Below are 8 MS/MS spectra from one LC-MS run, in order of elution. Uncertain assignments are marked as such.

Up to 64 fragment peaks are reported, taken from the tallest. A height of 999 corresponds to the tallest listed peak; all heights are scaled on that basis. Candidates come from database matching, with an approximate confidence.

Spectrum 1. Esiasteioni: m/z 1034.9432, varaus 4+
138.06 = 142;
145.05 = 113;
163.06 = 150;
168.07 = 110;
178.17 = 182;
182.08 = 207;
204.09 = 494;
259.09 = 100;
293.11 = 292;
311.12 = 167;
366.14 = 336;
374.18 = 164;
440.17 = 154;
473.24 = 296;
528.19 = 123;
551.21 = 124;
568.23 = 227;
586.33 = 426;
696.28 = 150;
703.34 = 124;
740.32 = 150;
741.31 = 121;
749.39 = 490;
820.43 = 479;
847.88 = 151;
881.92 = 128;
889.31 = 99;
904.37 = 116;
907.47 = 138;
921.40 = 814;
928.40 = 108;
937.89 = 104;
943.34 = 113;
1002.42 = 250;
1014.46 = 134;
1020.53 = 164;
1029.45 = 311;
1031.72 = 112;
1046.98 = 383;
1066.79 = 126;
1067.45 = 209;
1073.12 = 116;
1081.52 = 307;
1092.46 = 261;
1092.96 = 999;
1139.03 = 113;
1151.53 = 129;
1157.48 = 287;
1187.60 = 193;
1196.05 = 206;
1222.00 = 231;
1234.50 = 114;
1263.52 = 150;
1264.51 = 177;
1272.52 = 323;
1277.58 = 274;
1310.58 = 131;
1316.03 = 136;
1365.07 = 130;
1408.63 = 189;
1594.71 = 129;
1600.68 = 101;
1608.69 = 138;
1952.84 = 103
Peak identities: 182.08 (y1 +Y) | 311.12 (y2 +E) | 440.17 (y3 +E) | 568.23 (y4 +Q) | 696.28 (y5 +Q) | 921.40 (y7 +PQ) | 1092.96 (y18 2+) | 1157.48 (y19 2+ +E) | 1222.00 (y20 2+ +E) | 1272.52 (y21 2+ +T) | 1365.07 (y23 2+ +GQ) | 374.18 (b3 +LME) | 473.24 (b4 +V) | 586.33 (b5 +L) | 749.39 (b6 +Y) | 820.43 (b7 +A) | 907.47 (b8 +S) | 1151.53 (b10 +DE) | 1408.63 (b12 +QE) | 1952.84 (b17) | 1608.69 (b28 2+) | 293.11 (y2-H2O) | 904.37 (y7-NH3) | 1263.52 (y21-H2O 2+) | 259.09 (int. EE) | 740.32 (int. PQQQEE)
Peptide: LMEVLYASDEQEGQTEEPEAEEQ[Deamidated]AHDQQPQQQEEY
Assignment confidence: outside chance, 35%
Also possible: LMEVLYASDEQEGQTEEPEAEEQAHDQQ[Deamidated]PQQQEEY - outside chance, 30%; LMEVLYASDEQEGQTEEPEAEEQAHDQ[Deamidated]QPQQQEEY - outside chance, 25%
The fragments leave the site open.
Precursor neutral mass: 4135.744 Da

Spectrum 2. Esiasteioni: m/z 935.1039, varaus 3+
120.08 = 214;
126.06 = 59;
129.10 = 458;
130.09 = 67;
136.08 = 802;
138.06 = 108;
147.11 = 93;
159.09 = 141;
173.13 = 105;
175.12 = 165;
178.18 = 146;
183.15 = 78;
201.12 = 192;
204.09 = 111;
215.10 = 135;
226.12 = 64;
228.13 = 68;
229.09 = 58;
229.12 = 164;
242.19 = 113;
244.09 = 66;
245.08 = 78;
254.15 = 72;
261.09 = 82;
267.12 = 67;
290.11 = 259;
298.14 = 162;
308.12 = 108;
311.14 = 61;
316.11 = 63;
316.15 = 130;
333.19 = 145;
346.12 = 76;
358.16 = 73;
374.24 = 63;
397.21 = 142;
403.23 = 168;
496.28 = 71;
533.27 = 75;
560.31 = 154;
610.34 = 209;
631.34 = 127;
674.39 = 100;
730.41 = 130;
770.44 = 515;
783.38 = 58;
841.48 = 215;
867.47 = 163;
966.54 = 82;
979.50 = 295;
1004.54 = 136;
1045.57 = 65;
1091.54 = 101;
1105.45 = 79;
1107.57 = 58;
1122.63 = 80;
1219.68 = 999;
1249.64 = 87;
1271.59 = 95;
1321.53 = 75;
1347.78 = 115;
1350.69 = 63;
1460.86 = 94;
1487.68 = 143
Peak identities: 147.11 (y1 +K) | 333.19 (y2 +W) | 533.27 (y4 +AE) | 1091.54 (y10) | 1487.68 (y14) | 215.10 (b2 +VD) | 316.15 (b3 +T) | 129.10 (y1-H2O) | 130.09 (y1-NH3) | 298.14 (b3-H2O) | 397.21 (b4-H2O) | 159.09 (immonium W)
Peptide: VDTVNNMADELIN[Deamidated]SGHSDAATIAEWK picked at isotope +1
Assignment confidence: favoured, 65%
Also possible: VDTVNN[Deamidated]MADELIN[Deamidated]SGHSDAATIAEWK - outside chance, 10%; VDTVN[Deamidated]NMADELIN[Deamidated]SGHSDAATIAEWK - outside chance, 10%; anything else - outside chance, 15%
Precursor neutral mass: 2802.290 Da (M+1 peak)

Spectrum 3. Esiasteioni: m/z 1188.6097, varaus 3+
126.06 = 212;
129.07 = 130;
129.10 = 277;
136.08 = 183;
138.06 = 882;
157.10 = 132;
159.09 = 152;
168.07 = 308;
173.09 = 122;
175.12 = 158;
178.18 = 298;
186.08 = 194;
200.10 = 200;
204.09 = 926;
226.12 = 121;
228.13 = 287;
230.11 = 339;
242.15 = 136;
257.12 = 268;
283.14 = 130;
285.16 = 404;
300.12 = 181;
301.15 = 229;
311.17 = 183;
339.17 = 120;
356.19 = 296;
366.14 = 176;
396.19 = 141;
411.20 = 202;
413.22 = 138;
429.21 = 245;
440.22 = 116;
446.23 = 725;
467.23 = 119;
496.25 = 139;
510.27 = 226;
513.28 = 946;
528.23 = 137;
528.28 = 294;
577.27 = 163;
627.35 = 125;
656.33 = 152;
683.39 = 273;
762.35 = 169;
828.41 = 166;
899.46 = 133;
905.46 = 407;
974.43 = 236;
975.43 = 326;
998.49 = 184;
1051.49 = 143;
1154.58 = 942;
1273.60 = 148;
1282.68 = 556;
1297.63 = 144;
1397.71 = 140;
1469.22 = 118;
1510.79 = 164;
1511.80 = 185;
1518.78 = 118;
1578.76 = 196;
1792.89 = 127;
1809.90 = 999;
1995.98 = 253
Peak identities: 175.12 (y1 +R) | 513.28 (y5) | 683.39 (y7 +GL) | 899.46 (y9 +SE) | 1154.58 (y12 +PSA) | 1282.68 (y13 +K) | 1397.71 (y14 +D) | 1510.79 (y15 +L) | 1809.90 (y18 +PSD) | 905.46 (y18 2+) | 1995.98 (y19 +W) | 998.49 (y19 2+) | 1469.22 (y27 2+) | 1518.78 (y28 2+ +V) | 173.09 (b2 +TA) | 230.11 (b3 +G) | 301.15 (b4 +A) | 429.21 (b5 +Q) | 528.28 (b6 +V) | 627.35 (b7 +V) | 200.10 (y4-NH3 2+) | 496.25 (y5-NH3) | 1792.89 (y18-NH3) | 283.14 (b4-H2O) | 411.20 (b5-H2O) | 510.27 (b6-H2O) | 129.07 (int. AG) | 228.13 (int. QV) | 242.15 (int. LQ) | 257.12 (int. GAQ) | 300.12 (int. PSD) | 339.17 (int. PPGS) | 356.19 (int. GAQV) | 528.23 (int. PSDLD) | 656.33 (int. PSDLDK) | 159.09 (immonium W) | 1511.80 (y15 isotope)
Peptide: TAGAQVVLTDQ[Deamidated]ELQLWPSDLDKPSASEGLPPGSR
Assignment confidence: outside chance, 35%
Also possible: TAGAQVVLTDQELQ[Deamidated]LWPSDLDKPSASEGLPPGSR - outside chance, 35%; TAGAQVVLTDQELQLWPSDLDKPSASEGLPPGSR picked at isotope +1 - outside chance, 20%
Precursor neutral mass: 3562.807 Da

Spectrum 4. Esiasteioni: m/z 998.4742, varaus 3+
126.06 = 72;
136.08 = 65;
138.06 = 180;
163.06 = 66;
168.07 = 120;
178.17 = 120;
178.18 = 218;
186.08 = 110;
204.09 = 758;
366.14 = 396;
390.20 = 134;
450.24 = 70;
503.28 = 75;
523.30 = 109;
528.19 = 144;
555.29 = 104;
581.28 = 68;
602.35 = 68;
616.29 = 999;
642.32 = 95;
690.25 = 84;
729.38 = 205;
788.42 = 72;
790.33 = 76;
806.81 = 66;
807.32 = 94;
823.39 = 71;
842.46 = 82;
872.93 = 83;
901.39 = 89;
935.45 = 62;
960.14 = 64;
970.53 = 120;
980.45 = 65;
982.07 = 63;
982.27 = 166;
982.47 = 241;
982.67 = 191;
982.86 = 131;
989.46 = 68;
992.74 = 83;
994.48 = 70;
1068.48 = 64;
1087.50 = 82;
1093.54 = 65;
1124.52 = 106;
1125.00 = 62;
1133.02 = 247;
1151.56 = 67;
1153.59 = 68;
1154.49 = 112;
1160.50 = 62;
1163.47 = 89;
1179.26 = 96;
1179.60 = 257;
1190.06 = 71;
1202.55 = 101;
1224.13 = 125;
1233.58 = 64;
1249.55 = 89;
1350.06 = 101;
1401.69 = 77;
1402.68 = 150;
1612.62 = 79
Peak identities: 390.20 (y3 +QDK) | 616.29 (y5 +PE) | 729.38 (y6 +L) | 842.46 (y7 +L) | 970.53 (y8 +Q) | 1401.69 (y12) | 872.93 (y16 2+) | 1249.55 (b12) | 823.39 (b8-H3PO4) | 1160.50 (b11-H2O) | 1151.56 (b12-H3PO4)
Peptide: S[Phospho]PQAQDTLGSLAGGQTGC[Carbamidomethyl]TIQLLPEQDK
Assignment confidence: probable, 85%
Also possible: anything else - outside chance, 15%
Theoretical neutral mass: 2992.3849 Da | Matched intensity: 24% | Backbone bonds with an ion: 7 of 27 | Precursor neutral mass: 2992.401 Da

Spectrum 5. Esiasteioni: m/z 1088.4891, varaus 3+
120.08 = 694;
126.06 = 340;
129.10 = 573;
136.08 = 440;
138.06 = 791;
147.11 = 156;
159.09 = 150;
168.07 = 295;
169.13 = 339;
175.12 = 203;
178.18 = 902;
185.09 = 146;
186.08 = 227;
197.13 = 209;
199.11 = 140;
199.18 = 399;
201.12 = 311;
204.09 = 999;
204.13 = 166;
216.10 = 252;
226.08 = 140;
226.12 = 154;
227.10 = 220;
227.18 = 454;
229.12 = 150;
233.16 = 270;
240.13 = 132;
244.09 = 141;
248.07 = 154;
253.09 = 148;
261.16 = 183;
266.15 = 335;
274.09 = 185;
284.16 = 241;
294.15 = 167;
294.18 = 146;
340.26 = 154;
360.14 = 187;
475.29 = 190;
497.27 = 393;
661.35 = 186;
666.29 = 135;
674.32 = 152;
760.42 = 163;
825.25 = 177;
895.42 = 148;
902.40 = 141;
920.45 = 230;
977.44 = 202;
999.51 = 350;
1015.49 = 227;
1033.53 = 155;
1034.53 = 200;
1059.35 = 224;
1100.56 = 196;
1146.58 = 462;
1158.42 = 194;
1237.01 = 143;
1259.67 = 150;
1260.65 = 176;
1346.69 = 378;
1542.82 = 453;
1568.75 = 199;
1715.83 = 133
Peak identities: 497.27 (y4) | 999.51 (y9) | 1146.58 (y10 +F) | 1259.67 (y11 +L) | 1346.69 (y12 +S) | 1542.82 (y14 +PV) | 248.07 (b2 +SC[Carbamidomethyl]) | 825.25 (b8) | 1059.35 (b10 +SF) | 1158.42 (b11 +V) | 227.18 (y2-H2O) | 240.13 (y4-H2O 2+) | 266.15 (int. PVS-H2O) | 284.16 (int. PVS) | 120.08 (immonium F)
Peptide: SC[Carbamidomethyl]GSSC[Carbamidomethyl]ADSFVSSSSSQPVSLFSTSQVHDLI
Assignment confidence: uncertain, 45%
Also possible: SC[Carbamidomethyl]GSSC[Carbamidomethyl]ADSFVSSSSSQPVSIFSTSQVHDLI - uncertain, 45%
I/L variants: identical fragment masses.
Precursor neutral mass: 3262.445 Da

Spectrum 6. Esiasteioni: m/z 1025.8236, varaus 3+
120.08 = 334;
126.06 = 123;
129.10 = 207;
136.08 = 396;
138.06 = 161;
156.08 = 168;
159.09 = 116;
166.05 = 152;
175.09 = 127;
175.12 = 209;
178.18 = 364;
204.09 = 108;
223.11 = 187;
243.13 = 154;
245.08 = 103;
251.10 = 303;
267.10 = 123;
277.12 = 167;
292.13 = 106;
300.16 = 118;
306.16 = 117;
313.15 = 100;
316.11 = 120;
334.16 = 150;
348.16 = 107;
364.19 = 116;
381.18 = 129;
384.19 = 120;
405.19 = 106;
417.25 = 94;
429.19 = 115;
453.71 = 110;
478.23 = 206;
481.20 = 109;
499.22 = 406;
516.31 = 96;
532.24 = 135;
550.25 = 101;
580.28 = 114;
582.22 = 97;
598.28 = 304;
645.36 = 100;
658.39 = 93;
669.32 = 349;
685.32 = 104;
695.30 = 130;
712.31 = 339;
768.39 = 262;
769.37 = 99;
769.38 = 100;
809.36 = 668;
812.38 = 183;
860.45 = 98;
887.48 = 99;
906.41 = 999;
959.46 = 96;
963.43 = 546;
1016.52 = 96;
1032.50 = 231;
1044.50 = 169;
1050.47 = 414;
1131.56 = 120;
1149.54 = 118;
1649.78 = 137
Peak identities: 156.08 (y1 +H) | 316.11 (y2 +C[Carbamidomethyl]) | 429.19 (y3 +L) | 712.31 (y6 +PAD) | 809.36 (y7 +P) | 405.19 (y7 2+) | 906.41 (y8 +P) | 453.71 (y8 2+) | 963.43 (y9 +G) | 1050.47 (y10 +S) | 1149.54 (y11 +V) | 251.10 (b2 +SY) | 364.19 (b3 +I) | 550.25 (b5 +EG) | 812.38 (b7 +YV) | 532.24 (b5-H2O) | 695.30 (b6-H2O) | 223.11 (a2) | 243.13 (int. IE) | 277.12 (int. FE) | 300.16 (int. IEG) | 313.15 (int. PSQ) | 348.16 (int. FEA) | 381.18 (int. PPAD) | 384.19 (int. PSQA) | 417.25 (int. VAVF) | 478.23 (int. PPPAD) | 499.22 (int. PSQAD) | 598.28 (int. PSQADV) | 120.08 (immonium F) | 136.08 (immonium Y)
Peptide: SYIEGYVPSQADVAVFEAVSGPPPADLC[Carbamidomethyl]H
Assignment confidence: probable, 90%
Theoretical neutral mass: 3074.4332 Da | Matched intensity: 61% | Backbone bonds with an ion: 13 of 28 | Precursor neutral mass: 3074.449 Da

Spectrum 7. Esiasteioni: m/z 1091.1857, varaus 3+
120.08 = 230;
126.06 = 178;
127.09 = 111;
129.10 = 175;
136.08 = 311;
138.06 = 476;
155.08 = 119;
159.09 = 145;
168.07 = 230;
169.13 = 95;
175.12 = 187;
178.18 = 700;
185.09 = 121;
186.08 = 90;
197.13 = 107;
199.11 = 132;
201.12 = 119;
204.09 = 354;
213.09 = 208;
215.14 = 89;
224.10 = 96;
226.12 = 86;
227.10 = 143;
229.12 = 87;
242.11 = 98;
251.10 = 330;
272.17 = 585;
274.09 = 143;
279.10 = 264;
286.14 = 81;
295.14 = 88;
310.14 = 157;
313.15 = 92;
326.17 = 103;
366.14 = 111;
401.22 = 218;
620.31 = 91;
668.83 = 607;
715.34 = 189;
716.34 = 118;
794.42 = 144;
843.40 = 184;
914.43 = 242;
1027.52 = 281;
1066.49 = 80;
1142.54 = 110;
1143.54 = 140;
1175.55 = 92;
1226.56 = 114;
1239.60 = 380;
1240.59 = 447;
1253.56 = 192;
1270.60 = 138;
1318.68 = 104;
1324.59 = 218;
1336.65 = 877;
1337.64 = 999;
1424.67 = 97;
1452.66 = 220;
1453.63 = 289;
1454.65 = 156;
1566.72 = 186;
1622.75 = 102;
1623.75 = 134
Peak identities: 175.12 (y1 +R) | 272.17 (y2 +P) | 401.22 (y3 +E) | 715.34 (y6 +AQD) | 843.40 (y7 +Q) | 914.43 (y8 +A) | 1027.52 (y9 +L) | 1142.54 (y10 +D) | 1239.60 (y11 +P) | 620.31 (y11 2+) | 1336.65 (y12 +P) | 668.83 (y12 2+) | 279.10 (b2 +DY) | 1253.56 (b10) | 1324.59 (b11 +A) | 1453.63 (b12 +Q[Deamidated]) | 1566.72 (b13 +L) | 1623.75 (b14 +G) | 1270.60 (b23-NH3 2+) | 251.10 (a2) | 127.09 (int. GP-CO) | 155.08 (int. GP) | 185.09 (int. PS) | 199.11 (int. EP-CO) | 201.12 (int. DL-CO) | 213.09 (int. PD) | 224.10 (int. GPS-H2O) | 226.12 (int. QP) | 227.10 (int. EP) | 229.12 (int. DL) | 242.11 (int. GPS) | 286.14 (int. LGD) | 295.14 (int. PSQ-H2O) | 310.14 (int. PPD) | 313.15 (int. PSQ) | 326.17 (int. PDL) | 120.08 (immonium F) | 136.08 (immonium Y) | 1143.54 (y10 isotope) | 1240.59 (y11 isotope) | 1337.64 (y12 isotope)
Peptide: DYLGDFIEHYAQ[Deamidated]LGPSQPPDLAQAQDEPR
Assignment confidence: uncertain, 55%
Also possible: DYLGDFIEHYAQLGPSQPPDLAQAQDEPR picked at isotope +1 - uncertain, 40%
The 1 Da shift has two readings: isotope or deamidation.
Precursor neutral mass: 3270.535 Da

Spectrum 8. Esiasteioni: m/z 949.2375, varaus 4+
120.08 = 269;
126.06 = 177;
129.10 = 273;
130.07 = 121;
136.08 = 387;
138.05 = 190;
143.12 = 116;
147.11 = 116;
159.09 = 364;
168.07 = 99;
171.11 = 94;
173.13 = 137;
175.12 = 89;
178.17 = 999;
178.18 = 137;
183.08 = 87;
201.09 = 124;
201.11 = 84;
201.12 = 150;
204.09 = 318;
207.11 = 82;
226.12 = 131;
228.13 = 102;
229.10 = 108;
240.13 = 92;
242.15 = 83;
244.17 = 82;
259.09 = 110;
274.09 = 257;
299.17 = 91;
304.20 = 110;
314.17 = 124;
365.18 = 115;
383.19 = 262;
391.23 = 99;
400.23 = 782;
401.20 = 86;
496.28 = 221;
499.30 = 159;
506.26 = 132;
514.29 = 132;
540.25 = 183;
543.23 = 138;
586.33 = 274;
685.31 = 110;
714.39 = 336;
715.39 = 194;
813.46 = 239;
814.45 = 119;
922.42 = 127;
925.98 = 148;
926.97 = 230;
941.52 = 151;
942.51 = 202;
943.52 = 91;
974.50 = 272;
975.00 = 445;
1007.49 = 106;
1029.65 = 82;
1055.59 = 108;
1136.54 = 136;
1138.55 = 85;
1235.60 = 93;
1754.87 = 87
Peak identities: 175.12 (y1 +R) | 400.23 (y4 +PAG) | 499.30 (y5 +V) | 586.33 (y6 +S) | 714.39 (y7 +Q) | 813.46 (y8 +V) | 942.51 (y9 +Q[Deamidated]) | 1055.59 (y10 +L) | 1754.87 (y16) | 975.00 (y18 2+ +PP) | 201.09 (b2 +EA) | 314.17 (b3 +L) | 401.20 (b4 +S) | 514.29 (b5 +I) | 183.08 (b2-H2O) | 383.19 (b4-H2O) | 496.28 (b5-H2O) | 226.12 (int. PAG) | 391.23 (int. PPPV) | 506.26 (int. PPPVD) | 159.09 (immonium W)
Peptide: EALSIIGDINTTTVSTPMPPPVDDSWLQ[Deamidated]VQSVPAGR picked at isotope +1
Assignment confidence: favoured, 70%
Also possible: EALSIIGDIN[Deamidated]TTTVSTPMPPPVDDSWLQVQSVPAGR picked at isotope +1 - outside chance, 10%; anything else - outside chance, 20%
Precursor neutral mass: 3792.921 Da (M+1 peak)

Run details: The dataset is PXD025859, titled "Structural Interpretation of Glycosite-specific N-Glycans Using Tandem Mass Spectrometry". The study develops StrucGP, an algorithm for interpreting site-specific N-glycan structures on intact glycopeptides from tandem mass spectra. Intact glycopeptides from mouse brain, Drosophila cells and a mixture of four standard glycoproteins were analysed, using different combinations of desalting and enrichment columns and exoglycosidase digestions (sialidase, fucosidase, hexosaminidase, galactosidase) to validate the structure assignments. Sample details: organism: Mus musculus; material: brain; treatment: hexosaminidase. Cleaved with trypsin. Recorded with HCD fragmentation (instrument: Orbitrap Fusion Lumos).